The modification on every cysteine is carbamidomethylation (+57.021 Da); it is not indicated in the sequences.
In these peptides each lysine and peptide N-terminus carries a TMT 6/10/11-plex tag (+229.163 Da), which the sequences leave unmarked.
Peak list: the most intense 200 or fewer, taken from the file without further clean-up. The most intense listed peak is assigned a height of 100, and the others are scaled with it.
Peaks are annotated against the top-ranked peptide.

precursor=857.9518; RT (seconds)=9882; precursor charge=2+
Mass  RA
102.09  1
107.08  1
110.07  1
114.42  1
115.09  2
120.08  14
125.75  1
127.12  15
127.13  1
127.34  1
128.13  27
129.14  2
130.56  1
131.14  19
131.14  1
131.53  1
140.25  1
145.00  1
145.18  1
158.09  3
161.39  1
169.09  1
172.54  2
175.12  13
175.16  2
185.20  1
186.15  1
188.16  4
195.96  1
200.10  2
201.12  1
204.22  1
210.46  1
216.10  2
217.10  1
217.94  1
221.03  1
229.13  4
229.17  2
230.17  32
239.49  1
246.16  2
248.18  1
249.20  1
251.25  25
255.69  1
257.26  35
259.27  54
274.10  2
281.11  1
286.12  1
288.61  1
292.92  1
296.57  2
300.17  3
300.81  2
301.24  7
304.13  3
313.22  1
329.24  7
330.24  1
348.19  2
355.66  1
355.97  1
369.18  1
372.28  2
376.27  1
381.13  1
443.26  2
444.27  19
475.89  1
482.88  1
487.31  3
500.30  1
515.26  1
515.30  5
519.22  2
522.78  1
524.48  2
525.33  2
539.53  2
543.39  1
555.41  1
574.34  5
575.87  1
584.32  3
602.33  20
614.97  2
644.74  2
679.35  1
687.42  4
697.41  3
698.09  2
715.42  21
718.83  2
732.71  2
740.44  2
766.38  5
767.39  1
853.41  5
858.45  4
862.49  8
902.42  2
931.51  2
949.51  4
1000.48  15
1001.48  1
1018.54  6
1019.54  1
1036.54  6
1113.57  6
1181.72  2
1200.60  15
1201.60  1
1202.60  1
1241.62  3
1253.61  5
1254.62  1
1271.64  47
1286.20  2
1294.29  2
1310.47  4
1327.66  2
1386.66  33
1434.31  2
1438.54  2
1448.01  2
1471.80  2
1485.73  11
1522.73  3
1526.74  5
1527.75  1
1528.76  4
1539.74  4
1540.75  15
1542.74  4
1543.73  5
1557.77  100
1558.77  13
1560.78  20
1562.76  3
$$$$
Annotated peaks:
y1 175.12
y2 246.16
y7 679.35
y8 766.38
y9 853.41
y10 1000.48
y11 1113.57
y12 1200.60
y13 1271.64
y14 1386.66
b1 329.24
b2 444.27
b3 515.30
b4 602.33
b5 715.42
b6 862.49
b7 949.51
b8 1036.54
b11 1327.66
y1-NH3 158.09
y2-NH3 229.13
y3-NH3 300.17
y6-NH3 515.26
y13-H2O 1253.61
b4-H2O 584.32
b5-H2O 697.41
b7-H2O 931.51
b8-H2O 1018.54
a1 301.24
a3 487.31
a4 574.34
a5 687.42
internal-GAA 200.10
internal-SI 201.12
internal-SGA 216.10
internal-DAS 274.10
internal-SIF 348.19
immonium F 120.08
intact tag 230.17
reporter 127.12
reporter 127.13
reporter 128.13
reporter 129.14
reporter 131.14
reporter 131.14
b1 isotope 330.24
y10 isotope 1001.48
b8-H2O isotope 1019.54
y12 isotope 1201.60
y12 2nd isotope 1202.60
y13-H2O isotope 1254.62
Call: VDASIFSSFSGAAAR
Certainty: 99%
Modifications: only the fixed ones | Molecular formula: C73[13C]4H120N19[15N]O24 | Explained intensity: 50% | Bonds covered: 11 of 14 | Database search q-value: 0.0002 | Protein's organism: Mytilus galloprovincialis | Residues the ladder does not order: F9-G11

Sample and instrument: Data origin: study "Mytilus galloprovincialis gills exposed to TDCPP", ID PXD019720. This sample is of Mytilus galloprovincialis origin. Recorded for this sample: run type: fraction series; material: gills; mixed conditions: control, solvent control (acetone) and TDCPP 10 µg/L at 7 and 28 days; extract: high pH reversed-phase peptide fraction; fraction: fraction 7. Digest: trypsin. Run on LTQ Orbitrap Elite.